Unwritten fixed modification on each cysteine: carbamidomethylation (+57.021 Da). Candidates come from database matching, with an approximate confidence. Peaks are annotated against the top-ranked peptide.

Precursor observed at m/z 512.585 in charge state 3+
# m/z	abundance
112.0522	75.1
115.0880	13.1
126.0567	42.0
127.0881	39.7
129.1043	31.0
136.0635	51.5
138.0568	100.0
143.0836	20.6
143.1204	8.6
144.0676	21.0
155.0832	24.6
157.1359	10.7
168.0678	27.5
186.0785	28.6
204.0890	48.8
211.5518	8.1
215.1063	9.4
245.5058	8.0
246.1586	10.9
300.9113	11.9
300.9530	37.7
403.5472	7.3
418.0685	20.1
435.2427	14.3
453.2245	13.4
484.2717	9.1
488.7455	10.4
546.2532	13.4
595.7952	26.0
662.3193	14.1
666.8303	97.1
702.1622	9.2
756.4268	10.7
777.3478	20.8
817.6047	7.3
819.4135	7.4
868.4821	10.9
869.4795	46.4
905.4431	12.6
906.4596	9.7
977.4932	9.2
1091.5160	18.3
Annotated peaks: 246.16 (y2 +AR) | 662.32 (y6) | 777.35 (y7 +D) | 905.44 (y8 +K) | 453.22 (y8++) | 488.75 (y9++ +A) | 1091.52 (y10 +D) | 546.25 (y10++) | 595.80 (y11++ +V) | 143.08 (b2 +AA) | 115.09 (a2) | 138.06 (oxonium HexNAc fragment) | 144.07 (oxonium HexNAc fragment) | 168.07 (oxonium HexNAc-2H2O) | 186.08 (oxonium HexNAc-H2O) | 204.09 (oxonium HexNAc) | 666.83 (Y0++) | 215.11 (VD internal)
Candidates, best first:
#1 AAVDAKDS(O-HexNAc1)EAEAR: 0.90
Calculated monoisotopic mass: 1534.7111 Da

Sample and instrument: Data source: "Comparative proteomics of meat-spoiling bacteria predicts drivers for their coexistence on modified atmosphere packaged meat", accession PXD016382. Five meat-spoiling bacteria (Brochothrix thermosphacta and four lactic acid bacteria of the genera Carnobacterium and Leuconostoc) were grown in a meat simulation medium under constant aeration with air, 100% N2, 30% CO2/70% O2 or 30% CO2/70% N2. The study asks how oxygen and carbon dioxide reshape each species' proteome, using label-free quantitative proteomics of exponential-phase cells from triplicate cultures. Sample details: material: bacterial cells; medium: meat simulation medium; time: exponential growth phase. The proteins were cleaved with trypsin. Acquired on Q Exactive HF-X with HCD.